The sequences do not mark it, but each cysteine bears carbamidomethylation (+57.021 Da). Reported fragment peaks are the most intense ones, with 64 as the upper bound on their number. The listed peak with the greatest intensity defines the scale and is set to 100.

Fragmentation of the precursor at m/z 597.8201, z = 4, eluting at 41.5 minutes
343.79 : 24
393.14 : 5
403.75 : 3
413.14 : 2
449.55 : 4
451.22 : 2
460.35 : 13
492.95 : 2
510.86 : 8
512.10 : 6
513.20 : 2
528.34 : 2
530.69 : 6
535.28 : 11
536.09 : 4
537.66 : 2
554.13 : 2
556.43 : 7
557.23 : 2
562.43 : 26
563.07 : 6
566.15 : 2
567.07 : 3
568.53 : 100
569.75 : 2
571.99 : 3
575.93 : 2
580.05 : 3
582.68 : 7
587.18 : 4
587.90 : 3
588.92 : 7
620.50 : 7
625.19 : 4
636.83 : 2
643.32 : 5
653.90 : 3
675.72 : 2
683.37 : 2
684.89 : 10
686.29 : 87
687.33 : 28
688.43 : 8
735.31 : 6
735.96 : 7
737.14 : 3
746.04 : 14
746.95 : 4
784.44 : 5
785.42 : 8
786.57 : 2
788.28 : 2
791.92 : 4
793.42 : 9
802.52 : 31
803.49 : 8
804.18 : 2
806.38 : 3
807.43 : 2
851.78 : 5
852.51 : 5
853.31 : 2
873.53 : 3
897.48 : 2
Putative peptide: EETAVIYITEQAAALVPEAIEK (0.99)
Modifications: none; Calculated mass: 2387.2472 Da; Precursor error: +1.7 ppm; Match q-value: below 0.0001; From protein: V-type ATP synthase subunit F (B2M23_17665, A0AAC9QXC4); Taxon: Eubacterium limosum; Measured neutral mass: 2387.251 Da; Residues the ladder does not order: E1-I6, I8-T9, E10-A14, P17-E18, A19-K22
Ions assigned:
460.35  y4+
686.29  y6+
343.79  y6++
785.42  y7+
684.89  y13++
643.32  b6+
806.38  b7+
510.86  b9++
746.04  b14++
802.52  b15++
793.42  b15-H2O++
687.33  y6+ isotope
786.57  y7+ isotope

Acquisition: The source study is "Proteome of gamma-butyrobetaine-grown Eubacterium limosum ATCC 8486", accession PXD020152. Organism: Eubacterium limosum. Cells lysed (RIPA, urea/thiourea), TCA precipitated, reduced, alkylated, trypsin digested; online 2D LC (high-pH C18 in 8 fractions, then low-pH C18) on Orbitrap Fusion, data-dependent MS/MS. Sample conditions: strain: ATCC 8486; genome: CP019962.1; material: cells; treatment: gamma-butyrobetaine as growth substrate; dose: 50 mM; medium: defined anaerobic low salt medium. Proteolytic enzyme: trypsin. Analysis was carried out on Orbitrap Fusion. Fragments were measured at unit resolution, so match them within 0.5 m/z.